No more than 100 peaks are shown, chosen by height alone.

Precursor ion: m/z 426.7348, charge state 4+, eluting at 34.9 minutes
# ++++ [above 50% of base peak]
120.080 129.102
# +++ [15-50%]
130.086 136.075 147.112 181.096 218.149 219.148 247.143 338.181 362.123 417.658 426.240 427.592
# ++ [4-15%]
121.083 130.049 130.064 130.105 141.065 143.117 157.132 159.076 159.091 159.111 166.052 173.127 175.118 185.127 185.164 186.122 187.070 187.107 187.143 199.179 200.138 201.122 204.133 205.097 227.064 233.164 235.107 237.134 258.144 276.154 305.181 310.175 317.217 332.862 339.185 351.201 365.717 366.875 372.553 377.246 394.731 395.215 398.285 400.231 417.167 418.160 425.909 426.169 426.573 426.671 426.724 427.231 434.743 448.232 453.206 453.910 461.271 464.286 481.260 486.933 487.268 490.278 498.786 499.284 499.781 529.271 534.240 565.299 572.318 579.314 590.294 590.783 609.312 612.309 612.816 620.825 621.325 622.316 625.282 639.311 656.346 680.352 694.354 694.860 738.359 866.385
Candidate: VGVLVEINAETDFVAK
Estimated probability: 0.85
Alternatives: another sequence or form 0.15
Mods: none
Chemical formula: C77H126N18O25
Matched intensity: 30%
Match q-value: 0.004
Observed mass: 1702.910 Da
Termini: one end was not made by the enzyme
Residues whose order the peaks leave open: V1-E10
Ion assignments: 147.112 -> y1 | 218.149 -> y2 | 317.217 -> y3 | 159.111 -> y3²⁺ | 464.286 -> y4 | 579.314 -> y5 | 680.352 -> y6 | 130.086 -> y1-NH3 | 200.138 -> y2-H2O | 201.122 -> y2-NH3 | 129.102 -> a2 | 120.080 -> imm. F | 121.083 -> imm. F iso1

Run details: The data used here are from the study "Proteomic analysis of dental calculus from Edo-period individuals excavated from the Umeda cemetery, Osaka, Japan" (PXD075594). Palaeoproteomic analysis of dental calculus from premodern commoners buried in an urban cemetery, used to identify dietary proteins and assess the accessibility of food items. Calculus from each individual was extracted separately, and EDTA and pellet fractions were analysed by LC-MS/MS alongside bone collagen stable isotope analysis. The peptides result from digestion with trypsin. Fragment spectra were generated by HCD and measured on Q Exactive Plus.